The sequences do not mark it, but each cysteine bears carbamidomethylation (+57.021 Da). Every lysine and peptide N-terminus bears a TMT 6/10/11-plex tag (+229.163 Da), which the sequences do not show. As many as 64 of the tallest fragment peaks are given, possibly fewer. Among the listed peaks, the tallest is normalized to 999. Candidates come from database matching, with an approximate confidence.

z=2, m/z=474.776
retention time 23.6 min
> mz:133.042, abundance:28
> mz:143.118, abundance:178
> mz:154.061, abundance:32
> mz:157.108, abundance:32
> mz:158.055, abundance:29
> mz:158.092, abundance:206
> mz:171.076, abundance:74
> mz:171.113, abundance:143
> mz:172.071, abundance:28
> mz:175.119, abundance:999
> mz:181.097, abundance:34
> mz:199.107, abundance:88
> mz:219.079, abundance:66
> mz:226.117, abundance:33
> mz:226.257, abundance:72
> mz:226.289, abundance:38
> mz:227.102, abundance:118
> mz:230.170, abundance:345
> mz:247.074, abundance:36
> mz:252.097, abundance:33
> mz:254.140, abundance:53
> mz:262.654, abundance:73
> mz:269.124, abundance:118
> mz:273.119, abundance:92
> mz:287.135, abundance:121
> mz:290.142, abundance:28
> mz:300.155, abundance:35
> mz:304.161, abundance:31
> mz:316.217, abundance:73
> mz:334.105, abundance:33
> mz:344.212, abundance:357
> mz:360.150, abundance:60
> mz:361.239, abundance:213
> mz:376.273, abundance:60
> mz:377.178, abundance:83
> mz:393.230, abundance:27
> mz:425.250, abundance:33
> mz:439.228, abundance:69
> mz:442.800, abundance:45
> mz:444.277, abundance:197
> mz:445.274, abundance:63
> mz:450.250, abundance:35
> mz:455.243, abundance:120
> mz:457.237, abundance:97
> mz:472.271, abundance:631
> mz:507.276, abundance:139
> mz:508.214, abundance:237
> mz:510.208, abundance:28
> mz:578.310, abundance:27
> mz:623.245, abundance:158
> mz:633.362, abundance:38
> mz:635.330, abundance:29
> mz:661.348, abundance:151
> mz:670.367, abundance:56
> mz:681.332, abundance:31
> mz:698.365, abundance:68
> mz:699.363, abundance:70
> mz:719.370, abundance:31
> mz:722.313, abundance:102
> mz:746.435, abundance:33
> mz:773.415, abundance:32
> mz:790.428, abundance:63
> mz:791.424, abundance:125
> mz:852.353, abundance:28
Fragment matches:
175.119 → y1
450.250 → b2
507.276 → b3
661.348 → b5
157.108 → y1-H2O
158.092 → y1-NH3
425.250 → y4-NH3
230.170 → whole tag
Likeliest peptide: GYGPGIR, likely, 80%; something else, long shot, 20%

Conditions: The sample derives from Homo sapiens. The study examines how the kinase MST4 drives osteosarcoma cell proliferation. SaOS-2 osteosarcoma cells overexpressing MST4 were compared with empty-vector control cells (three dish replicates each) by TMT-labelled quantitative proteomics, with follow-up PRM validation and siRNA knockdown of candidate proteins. Conditions of this sample: strain: SaOS-2; material: osteosarcoma cells; tmt mix: MST4 overexpression and empty vector control, three replicates each. Enzyme: trypsin. The peptide ions were fragmented by HCD; the mass spectrometer was Orbitrap Fusion.